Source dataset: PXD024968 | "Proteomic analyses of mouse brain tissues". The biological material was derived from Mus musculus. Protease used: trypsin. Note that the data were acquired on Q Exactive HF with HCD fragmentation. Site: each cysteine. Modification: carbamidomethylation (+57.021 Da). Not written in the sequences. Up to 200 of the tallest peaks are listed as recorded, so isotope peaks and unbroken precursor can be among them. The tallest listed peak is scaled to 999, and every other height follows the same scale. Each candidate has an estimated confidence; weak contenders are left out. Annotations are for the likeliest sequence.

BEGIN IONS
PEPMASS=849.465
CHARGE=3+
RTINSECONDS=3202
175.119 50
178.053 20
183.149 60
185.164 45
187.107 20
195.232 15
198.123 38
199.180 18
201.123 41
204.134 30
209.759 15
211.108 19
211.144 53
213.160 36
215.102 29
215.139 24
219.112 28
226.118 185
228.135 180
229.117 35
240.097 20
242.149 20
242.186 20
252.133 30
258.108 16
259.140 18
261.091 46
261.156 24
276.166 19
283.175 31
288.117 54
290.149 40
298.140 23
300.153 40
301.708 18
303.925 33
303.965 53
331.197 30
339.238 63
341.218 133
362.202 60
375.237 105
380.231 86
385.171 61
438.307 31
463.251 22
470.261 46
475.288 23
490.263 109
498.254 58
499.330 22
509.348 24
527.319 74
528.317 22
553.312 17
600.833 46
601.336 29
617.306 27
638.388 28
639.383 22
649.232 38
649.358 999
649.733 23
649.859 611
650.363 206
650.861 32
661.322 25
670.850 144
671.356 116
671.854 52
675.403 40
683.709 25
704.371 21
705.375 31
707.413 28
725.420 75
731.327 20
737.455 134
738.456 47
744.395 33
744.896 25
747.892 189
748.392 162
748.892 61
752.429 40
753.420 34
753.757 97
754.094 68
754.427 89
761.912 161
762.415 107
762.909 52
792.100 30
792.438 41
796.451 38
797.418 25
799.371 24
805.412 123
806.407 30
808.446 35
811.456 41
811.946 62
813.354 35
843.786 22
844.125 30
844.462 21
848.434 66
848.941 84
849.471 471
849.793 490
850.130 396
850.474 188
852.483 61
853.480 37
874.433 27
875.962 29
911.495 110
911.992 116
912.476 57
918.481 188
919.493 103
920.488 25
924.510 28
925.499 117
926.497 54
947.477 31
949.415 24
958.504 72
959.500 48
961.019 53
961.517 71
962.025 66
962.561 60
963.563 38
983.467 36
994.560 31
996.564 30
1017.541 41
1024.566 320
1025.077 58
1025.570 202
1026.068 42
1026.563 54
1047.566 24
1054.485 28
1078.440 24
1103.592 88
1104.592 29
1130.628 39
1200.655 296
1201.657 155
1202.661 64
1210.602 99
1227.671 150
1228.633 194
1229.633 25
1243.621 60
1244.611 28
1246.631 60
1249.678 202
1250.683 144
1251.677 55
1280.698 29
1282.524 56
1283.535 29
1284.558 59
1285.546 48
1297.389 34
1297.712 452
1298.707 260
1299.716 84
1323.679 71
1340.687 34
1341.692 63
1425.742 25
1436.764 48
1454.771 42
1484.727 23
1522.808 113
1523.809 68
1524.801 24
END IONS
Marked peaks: 175.119: y1 +R, 276.166: y2 +T, 375.237: y3 +V, 490.263: y4 +D, 805.412: y7 +TVD, 918.481: y8 +I, 1103.592: y10 +GK, 1200.655: y11 +P, 600.833: y11^2, 1297.712: y12 +P, 649.358: y12^2, 1522.808: y14 +PQ, 761.912: y14^2, 811.456: y15^2 +V, 875.962: y16^2 +E, 911.495: y17^2 +A, 961.019: y18^2 +V, 753.757: y21^3 +PIK, 792.100: y22^3 +D, 288.117: b3 +TAD, 385.171: b4 +P, 498.254: b5 +I, 725.420: b7 +KV, 796.451: b8 +A, 925.499: b9 +E, 463.251: b9^2, 1024.566: b10 +V, 1249.678: b12 +PQ, 259.140: y2-NH3, 1280.698: y12-NH3, 704.371: y13-H2O^2, 707.413: b7-H2O, 962.561: b19-H2O^2, 470.261: a5, 996.564: a10, 843.786: precursor-NH3^3, 183.149: internal-PI-CO, 187.107: internal-VD-CO, 198.123: internal-PQ-CO, 201.123: internal-TV, 211.108: internal-EV-H2O, 211.144: internal-PI, 215.102: internal-VD, 215.139: internal-IT, 226.118: internal-PQ, 229.117: internal-EV, 242.186: internal-IK, 252.133: internal-PPG, 283.175: internal-PGK, 300.153: internal-VAE, 339.238: internal-PIK, 380.231: internal-PPGK, 438.307: internal-PIKV, 638.388: internal-PIKVAE, 601.336: y11^2 13C, 649.859: y12^2 13C, 650.363: y12^2 13C2, 650.861: y12^2 13C3, 754.094: y21^3 13C, 754.427: y21^3 13C2, 762.415: y14^2 13C, 792.438: y22^3 13C, 844.125: precursor-NH3^3 13C, 844.462: precursor-NH3^3 13C2, 911.992: y17^2 13C, 926.497: b9 13C, 961.517: y18^2 13C, 962.025: y18^2 13C2, 1025.570: b10 13C, 1104.592: y10 13C, 1201.657: y11 13C, 1202.661: y11 13C2, 1250.683: b12 13C, 1251.677: b12 13C2, 1298.707: y12 13C, 1299.716: y12 13C2, 1523.809: y14 13C, 1524.801: y14 13C2
Ranked matches:
- TADPIKVAEVPQPPGKITVDDVTR (prob. 99%)
Modifications: none; Chemical formula: C112H188N30O37; Calculated mass: 2545.3752 Da; Explained intensity: 55%; Backbone bonds with an ion: 18 of 23; Precursor neutral mass: 2545.373 Da; Stretches of unproven order: T1-A2, P11-Q12, G15-K16, T18-D20